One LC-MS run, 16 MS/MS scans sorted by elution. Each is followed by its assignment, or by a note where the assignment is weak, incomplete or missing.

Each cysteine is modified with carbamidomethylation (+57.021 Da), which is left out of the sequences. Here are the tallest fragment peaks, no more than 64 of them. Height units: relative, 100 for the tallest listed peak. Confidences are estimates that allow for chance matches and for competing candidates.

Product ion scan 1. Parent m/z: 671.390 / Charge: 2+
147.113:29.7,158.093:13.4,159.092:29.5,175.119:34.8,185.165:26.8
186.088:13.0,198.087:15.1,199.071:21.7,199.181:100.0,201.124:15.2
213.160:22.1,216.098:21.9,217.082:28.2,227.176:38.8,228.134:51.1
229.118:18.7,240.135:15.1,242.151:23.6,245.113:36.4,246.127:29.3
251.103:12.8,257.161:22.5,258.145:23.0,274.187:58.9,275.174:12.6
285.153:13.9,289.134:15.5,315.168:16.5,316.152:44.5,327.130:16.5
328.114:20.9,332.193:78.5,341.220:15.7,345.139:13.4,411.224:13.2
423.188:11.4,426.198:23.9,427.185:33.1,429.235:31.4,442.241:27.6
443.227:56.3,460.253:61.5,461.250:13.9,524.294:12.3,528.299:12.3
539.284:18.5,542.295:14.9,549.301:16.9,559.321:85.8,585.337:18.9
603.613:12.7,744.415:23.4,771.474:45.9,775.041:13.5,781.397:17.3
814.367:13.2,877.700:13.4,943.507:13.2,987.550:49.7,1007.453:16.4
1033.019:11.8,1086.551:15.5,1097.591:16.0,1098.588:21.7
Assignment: LLQSEVIVQGQK [high, 99%]
Explained peaks: 147.113 -> y1, 158.093 -> internal QG-28, 185.165 -> internal VI-28, 186.088 -> internal QG, 198.087 -> internal QS-18, 199.071 -> internal SE-18, 199.181 -> a2, 201.124 -> internal EV-28, 213.160 -> internal VI, 216.098 -> internal QS, 217.082 -> internal SE, 227.176 -> b2, 228.134 -> internal VQ, 229.118 -> internal EV, 242.151 -> internal LQ, 257.161 -> y2-18, 258.145 -> y2-17, 275.174 -> y2, 315.168 -> y3-17, 316.152 -> internal SEV, 327.130 -> internal QSE-18, 332.193 -> y3, 341.220 -> internal IVQ, 345.139 -> internal QSE, 429.235 -> internal SEVI, 442.241 -> y4-18, 443.227 -> y4-17, 460.253 -> y4, 542.295 -> y5-17, 549.301 -> y10-18^2, 559.321 -> y5, 771.474 -> y7, 987.550 -> y9, 1097.591 -> y10-18, 1098.588 -> y10-17

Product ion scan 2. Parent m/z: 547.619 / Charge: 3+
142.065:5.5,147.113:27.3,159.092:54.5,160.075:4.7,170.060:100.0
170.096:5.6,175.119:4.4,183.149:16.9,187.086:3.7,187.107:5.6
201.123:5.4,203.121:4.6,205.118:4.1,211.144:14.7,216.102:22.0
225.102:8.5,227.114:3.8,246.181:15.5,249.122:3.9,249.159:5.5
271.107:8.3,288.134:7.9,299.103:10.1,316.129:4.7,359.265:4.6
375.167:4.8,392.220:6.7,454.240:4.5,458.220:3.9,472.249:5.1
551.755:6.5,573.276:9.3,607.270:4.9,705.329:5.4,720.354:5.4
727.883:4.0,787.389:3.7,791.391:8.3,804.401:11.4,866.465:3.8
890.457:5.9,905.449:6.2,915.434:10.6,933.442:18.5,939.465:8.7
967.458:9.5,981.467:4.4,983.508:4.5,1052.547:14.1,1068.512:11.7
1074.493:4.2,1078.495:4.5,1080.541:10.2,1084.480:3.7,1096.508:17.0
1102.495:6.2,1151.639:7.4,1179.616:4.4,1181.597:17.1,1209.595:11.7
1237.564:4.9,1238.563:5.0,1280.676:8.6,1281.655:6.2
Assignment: WEVSRPYNSYLVK [fairly high, 95%]
Explained peaks: 147.113 -> y1, 159.092 -> imm W, 246.181 -> y2, 288.134 -> a2, 316.129 -> b2, 359.265 -> y3, 375.167 -> internal PYN, 472.249 -> internal EVSR, 551.755 -> b9-17^2, 727.883 -> y12^2, 1102.495 -> b9-17

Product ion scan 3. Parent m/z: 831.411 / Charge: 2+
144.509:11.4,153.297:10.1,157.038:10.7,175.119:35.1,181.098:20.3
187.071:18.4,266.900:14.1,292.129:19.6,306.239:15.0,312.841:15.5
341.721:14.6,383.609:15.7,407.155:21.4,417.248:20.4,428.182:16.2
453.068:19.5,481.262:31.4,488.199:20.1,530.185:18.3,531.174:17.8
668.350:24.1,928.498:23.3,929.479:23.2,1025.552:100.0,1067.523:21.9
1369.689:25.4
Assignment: YQDASAPPALQGTWR selected as M+1 [fairly high, 85%]
Explained peaks: 175.119 -> y1, 292.129 -> b2, 407.155 -> b3, 928.498 -> y8, 1025.552 -> y9, 1369.689 -> y13

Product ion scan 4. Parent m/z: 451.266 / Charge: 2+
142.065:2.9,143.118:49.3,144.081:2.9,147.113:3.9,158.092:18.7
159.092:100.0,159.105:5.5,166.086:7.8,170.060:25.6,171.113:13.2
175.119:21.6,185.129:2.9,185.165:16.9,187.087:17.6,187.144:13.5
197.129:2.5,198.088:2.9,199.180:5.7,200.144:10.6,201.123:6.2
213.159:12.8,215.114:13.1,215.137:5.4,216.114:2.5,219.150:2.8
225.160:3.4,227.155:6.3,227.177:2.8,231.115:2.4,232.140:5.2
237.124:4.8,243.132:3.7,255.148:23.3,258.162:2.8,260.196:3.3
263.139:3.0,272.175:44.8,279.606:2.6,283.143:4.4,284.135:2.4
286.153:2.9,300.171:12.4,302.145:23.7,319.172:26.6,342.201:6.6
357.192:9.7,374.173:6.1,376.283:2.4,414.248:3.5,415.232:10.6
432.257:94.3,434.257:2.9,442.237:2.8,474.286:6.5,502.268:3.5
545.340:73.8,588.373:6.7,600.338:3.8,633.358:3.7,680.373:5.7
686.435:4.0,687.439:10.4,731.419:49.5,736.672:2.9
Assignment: AVWIISGR [high, 99%]
Explained peaks: 143.118 -> a2, 158.092 -> y1-17, 159.092 -> imm W, 171.113 -> b2, 175.119 -> y1, 199.180 -> internal II-28, 201.123 -> internal IS, 215.114 -> y2-17, 227.177 -> internal II, 232.140 -> y2, 258.162 -> internal VW-28, 272.175 -> internal WI-28, 286.153 -> internal VW, 300.171 -> internal WI, 302.145 -> y3-17, 319.172 -> y3, 357.192 -> b3, 414.248 -> y4-18, 415.232 -> y4-17, 432.257 -> y4, 545.340 -> y5, 731.419 -> y6

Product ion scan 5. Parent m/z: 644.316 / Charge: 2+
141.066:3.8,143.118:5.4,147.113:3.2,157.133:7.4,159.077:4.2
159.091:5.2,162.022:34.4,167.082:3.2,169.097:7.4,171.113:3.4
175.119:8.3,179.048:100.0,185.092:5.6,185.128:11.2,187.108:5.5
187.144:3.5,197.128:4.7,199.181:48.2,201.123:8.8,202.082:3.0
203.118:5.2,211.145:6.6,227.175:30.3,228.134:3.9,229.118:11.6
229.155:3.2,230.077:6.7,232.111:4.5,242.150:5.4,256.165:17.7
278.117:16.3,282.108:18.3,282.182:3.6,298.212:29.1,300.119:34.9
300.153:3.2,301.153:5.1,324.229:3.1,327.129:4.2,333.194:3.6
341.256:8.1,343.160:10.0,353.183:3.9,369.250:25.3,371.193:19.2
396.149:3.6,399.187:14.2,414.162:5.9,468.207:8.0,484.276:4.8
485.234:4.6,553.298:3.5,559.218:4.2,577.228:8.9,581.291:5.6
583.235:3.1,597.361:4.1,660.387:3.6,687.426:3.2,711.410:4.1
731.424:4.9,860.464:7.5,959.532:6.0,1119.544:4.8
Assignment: IIAAIDNPSDVC [high, 99%]
Explained peaks: 157.133 -> internal IA-28, 167.082 -> internal PS-18, 179.048 -> y1, 185.092 -> internal PS, 185.128 -> internal IA, 199.181 -> a2, 201.123 -> internal ID-28, 202.082 -> internal DN-28, 227.175 -> b2, 229.118 -> internal ID, 230.077 -> internal DN, 256.165 -> internal IAA, 278.117 -> y2, 282.108 -> internal PSD-18, 298.212 -> b3, 300.119 -> internal PSD, 300.153 -> internal AID, 327.129 -> internal DNP, 341.256 -> a4, 343.160 -> internal IDN, 369.250 -> b4, 371.193 -> internal AAID, 399.187 -> internal PSDV, 414.162 -> internal DNPS, 559.218 -> y5-18, 577.228 -> y5, 597.361 -> b6, 711.410 -> b7

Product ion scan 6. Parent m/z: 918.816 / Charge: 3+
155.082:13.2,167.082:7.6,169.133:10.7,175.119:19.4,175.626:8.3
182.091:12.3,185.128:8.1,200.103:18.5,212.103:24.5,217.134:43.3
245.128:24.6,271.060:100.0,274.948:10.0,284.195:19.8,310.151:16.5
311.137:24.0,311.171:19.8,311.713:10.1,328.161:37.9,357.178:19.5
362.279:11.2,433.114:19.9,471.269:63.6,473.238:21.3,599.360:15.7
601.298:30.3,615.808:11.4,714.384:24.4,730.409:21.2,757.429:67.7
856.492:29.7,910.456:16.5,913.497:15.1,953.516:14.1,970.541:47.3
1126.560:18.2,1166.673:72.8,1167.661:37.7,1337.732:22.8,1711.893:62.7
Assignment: QAQPFLDQLPNYGNPVNVGTKPAQR selected as M+2 [fairly high, 90%]
Explained peaks: 175.119 -> y1, 182.091 -> b2-18, 200.103 -> b2, 212.103 -> internal PN, 217.134 -> internal PF-28, 245.128 -> internal PF, 310.151 -> b3-18, 311.137 -> b3-17, 311.171 -> internal NPV, 328.161 -> b3, 357.178 -> internal LDQ, 471.269 -> y4, 473.238 -> internal PFLD, 599.360 -> y5, 601.298 -> internal PFLDQ, 714.384 -> internal PFLDQL, 757.429 -> y7, 856.492 -> y8, 910.456 -> b8-18, 953.516 -> y9-17, 970.541 -> y9, 1166.673 -> y11, 1337.732 -> y13, 1711.893 -> y16

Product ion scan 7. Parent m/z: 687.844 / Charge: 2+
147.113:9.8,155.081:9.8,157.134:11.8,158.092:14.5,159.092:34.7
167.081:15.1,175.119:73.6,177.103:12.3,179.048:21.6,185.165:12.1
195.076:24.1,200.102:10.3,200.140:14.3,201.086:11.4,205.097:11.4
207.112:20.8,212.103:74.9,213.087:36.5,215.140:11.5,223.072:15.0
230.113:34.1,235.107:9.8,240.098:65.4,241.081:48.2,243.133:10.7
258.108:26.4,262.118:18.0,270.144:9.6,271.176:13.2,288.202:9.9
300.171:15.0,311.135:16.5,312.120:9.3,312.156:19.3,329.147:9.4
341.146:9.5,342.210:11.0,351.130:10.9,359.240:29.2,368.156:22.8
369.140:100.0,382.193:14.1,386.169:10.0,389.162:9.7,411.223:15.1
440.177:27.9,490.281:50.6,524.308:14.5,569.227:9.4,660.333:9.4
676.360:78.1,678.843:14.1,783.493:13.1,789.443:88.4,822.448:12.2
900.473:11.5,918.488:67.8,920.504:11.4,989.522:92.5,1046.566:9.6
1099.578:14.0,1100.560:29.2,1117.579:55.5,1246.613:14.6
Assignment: QEQAELWMALR [high, 99%]
Explained peaks: 158.092 -> y1-17, 159.092 -> imm W, 175.119 -> y1, 200.102 -> internal QA, 201.086 -> internal AE, 215.140 -> internal EL-28, 230.113 -> a2, 240.098 -> b2-18, 241.081 -> b2-17, 243.133 -> internal EL, 258.108 -> b2, 271.176 -> y2-17, 288.202 -> y2, 300.171 -> internal LW, 311.135 -> internal EQA-18, 329.147 -> internal EQA, 342.210 -> y3-17, 359.240 -> y3, 368.156 -> b3-18, 369.140 -> b3-17, 386.169 -> b3, 389.162 -> internal WMA, 440.177 -> b4-17, 490.281 -> y4, 676.360 -> y5, 678.843 -> precursor-18^2, 789.443 -> y6, 900.473 -> y7-18, 918.488 -> y7, 989.522 -> y8, 1099.578 -> y9-18, 1100.560 -> y9-17, 1117.579 -> y9, 1246.613 -> y10

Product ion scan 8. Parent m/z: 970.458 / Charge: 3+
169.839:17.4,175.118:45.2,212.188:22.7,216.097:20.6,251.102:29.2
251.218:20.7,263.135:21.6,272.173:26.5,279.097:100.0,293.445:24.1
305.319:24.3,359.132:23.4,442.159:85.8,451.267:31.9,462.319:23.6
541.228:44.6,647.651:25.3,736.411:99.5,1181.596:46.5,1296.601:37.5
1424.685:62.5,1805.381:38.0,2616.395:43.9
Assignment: YDYVIVGDSQSEKQDTATGDWVYLR selected as M+1 [fairly high, 85%]
Explained peaks: 175.118 -> y1, 216.097 -> internal SQ, 251.102 -> a2, 279.097 -> b2, 359.132 -> internal GDW, 442.159 -> b3, 451.267 -> y3, 541.228 -> b4, 736.411 -> y5, 1181.596 -> y10, 1424.685 -> y12

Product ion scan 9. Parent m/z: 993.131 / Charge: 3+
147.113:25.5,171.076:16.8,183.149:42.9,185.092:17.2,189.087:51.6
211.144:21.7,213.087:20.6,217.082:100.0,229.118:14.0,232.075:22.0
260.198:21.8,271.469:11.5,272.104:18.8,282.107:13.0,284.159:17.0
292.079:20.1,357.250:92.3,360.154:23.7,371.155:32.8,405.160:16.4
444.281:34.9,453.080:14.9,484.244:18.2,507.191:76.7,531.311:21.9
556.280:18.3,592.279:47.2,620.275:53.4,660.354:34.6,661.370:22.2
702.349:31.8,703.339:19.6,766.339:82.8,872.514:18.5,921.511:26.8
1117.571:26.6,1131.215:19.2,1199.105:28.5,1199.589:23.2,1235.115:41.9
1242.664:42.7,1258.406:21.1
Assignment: SEMCAYGNLRPCFFPSDALVESSPLK selected as M+2 [fairly high, 90%]
Explained peaks: 147.113 -> y1, 189.087 -> a2, 217.082 -> b2, 260.198 -> y2, 357.250 -> y3, 371.155 -> internal PSDA, 405.160 -> internal PCF, 444.281 -> y4, 484.244 -> internal PSDAL, 531.311 -> y5, 660.354 -> y6, 872.514 -> y8, 1117.571 -> y20^2, 1199.105 -> y21^2, 1242.664 -> y12

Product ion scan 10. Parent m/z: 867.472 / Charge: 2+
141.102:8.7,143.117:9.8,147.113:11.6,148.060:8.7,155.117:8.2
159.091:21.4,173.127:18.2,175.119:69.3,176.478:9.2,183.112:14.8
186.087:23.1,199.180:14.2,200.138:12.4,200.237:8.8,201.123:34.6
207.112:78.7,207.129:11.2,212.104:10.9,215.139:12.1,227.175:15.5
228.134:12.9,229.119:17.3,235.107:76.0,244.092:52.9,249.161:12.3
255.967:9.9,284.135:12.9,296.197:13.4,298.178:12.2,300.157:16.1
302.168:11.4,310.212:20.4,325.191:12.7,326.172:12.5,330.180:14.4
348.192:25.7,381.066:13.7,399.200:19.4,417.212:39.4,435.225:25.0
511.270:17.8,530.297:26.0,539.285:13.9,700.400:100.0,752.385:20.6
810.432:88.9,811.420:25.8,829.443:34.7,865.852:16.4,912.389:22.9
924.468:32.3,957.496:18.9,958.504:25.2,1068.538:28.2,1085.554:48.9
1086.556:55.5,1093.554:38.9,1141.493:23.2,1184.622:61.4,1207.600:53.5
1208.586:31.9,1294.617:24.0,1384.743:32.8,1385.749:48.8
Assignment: SFISLVQQEPSLLDR selected as M+2 [high, 99%]
Explained peaks: 173.127 -> internal IS-28, 175.119 -> y1, 183.112 -> internal IS-18, 199.180 -> internal LL-28, 200.138 -> internal VQ-28, 201.123 -> internal IS, 207.112 -> a2, 227.175 -> internal LL, 228.134 -> internal VQ, 229.119 -> internal LD, 235.107 -> b2, 298.178 -> internal PSL, 330.180 -> b3-18, 348.192 -> b3, 417.212 -> b4-18, 435.225 -> b4, 530.297 -> b5-18, 700.400 -> y6, 811.420 -> y7-18, 829.443 -> y7, 957.496 -> y8, 958.504 -> y8 iso1, 1068.538 -> y9-17, 1085.554 -> y9, 1086.556 -> y9 iso1, 1184.622 -> y10, 1384.743 -> y12, 1385.749 -> y12 iso1

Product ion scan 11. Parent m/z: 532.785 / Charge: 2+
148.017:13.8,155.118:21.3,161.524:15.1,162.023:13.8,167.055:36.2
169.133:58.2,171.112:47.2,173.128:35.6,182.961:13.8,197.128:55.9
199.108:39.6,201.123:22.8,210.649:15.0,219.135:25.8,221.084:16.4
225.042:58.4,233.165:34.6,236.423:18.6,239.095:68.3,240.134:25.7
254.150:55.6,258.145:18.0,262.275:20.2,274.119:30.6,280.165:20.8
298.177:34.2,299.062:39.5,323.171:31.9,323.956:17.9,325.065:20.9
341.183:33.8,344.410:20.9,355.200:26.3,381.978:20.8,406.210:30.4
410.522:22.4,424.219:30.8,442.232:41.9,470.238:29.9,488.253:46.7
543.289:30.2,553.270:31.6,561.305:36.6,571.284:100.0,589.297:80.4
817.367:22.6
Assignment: TPVGSFLGSLS [high, 99%]
Explained peaks: 171.112 -> a2, 199.108 -> b2, 201.123 -> y2-18, 219.135 -> y2, 240.134 -> internal LGS-18, 254.150 -> internal PVG, 258.145 -> internal LGS, 280.165 -> b3-18, 298.177 -> b3, 341.183 -> internal PVGS, 355.200 -> b4, 424.219 -> b5-18, 442.232 -> b5, 488.253 -> internal PVGSF, 561.305 -> a6, 571.284 -> b6-18, 589.297 -> b6

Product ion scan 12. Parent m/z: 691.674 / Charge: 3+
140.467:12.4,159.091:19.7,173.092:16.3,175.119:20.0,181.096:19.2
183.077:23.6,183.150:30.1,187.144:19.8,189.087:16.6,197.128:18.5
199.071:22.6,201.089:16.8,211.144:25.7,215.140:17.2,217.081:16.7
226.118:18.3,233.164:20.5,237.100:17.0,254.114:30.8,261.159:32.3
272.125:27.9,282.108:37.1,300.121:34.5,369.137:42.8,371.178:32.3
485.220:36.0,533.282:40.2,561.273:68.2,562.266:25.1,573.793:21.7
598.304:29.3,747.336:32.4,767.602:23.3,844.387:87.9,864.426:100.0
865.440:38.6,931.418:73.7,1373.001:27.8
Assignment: DTTLPICNLLSPADNQSGR selected as M+1 [fairly high, 85%]
Explained peaks: 175.119 -> y1, 189.087 -> a2, 199.071 -> b2-18, 217.081 -> b2, 300.121 -> b3-18, 561.273 -> y5, 598.304 -> internal PICNL, 747.336 -> y7, 844.387 -> y8, 931.418 -> y9

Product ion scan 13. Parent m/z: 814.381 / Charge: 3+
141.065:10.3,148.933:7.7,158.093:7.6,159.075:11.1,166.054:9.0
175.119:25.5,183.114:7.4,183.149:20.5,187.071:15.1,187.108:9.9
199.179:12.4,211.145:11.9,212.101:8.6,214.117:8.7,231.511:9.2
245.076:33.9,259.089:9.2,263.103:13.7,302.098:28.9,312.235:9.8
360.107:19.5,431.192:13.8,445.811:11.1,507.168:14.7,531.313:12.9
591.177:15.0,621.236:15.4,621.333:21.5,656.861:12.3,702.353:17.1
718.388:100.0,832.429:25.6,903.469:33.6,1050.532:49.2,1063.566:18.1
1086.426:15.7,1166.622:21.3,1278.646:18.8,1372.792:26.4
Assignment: ADDEDFDEVKQVFANPGEFLR [fairly high, 90%]
Explained peaks: 158.093 -> y1-17, 159.075 -> a2, 175.119 -> y1, 187.071 -> b2, 212.101 -> internal NP, 245.076 -> internal DE, 263.103 -> internal DF, 302.098 -> b3, 431.192 -> internal PGEF, 507.168 -> internal DEDF, 621.333 -> y5, 718.388 -> y6, 832.429 -> y7, 903.469 -> y8, 1050.532 -> y9

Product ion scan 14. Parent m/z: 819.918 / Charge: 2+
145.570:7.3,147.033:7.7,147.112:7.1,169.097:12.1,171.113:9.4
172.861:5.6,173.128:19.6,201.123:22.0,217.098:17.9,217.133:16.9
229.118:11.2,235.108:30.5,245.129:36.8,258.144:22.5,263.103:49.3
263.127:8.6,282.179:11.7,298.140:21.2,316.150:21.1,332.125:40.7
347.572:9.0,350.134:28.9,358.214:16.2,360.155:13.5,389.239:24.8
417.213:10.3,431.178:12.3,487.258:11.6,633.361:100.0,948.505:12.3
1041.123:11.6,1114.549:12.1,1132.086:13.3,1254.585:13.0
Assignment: FDSLDLSIDPFLEK [fairly high, 90%]
Explained peaks: 147.112 -> y1, 173.128 -> internal SL-28, 201.123 -> internal SL, 217.133 -> internal PF-28, 229.118 -> internal LD, 235.108 -> a2, 245.129 -> internal PF, 258.144 -> y2-18, 263.103 -> b2, 298.140 -> internal DSL-18, 316.150 -> internal DSL, 332.125 -> b3-18, 350.134 -> b3, 358.214 -> internal PFL, 360.155 -> internal DPF, 389.239 -> y3, 431.178 -> internal DSLD, 487.258 -> internal PFLE, 633.361 -> y5, 948.505 -> y8

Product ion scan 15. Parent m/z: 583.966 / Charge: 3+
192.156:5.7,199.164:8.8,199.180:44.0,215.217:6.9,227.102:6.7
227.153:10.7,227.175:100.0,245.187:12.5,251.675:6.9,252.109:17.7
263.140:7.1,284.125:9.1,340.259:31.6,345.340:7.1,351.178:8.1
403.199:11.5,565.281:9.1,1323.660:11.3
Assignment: no peptide assigned

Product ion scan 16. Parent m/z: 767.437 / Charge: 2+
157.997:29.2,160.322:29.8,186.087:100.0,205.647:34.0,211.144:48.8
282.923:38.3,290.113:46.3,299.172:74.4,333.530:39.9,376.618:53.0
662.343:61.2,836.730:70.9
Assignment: GQILVITFPLVGNY [low, 60%]
Explained peaks: 186.087 -> b2, 299.172 -> b3, 662.343 -> y6

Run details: The sample material stems from Madurella mycetomatis. Sample details: strain: MM55; material: mycelia; treatment: iron limitation; time: 7 days; medium: iron-deplete yeast nitrogen base with glucose and glutamine, pH 6.5; extract: SDS lysate, FASP tryptic digest. Enzymatic digestion was performed using trypsin. Instrument: Q Exactive (fragmentation by HCD).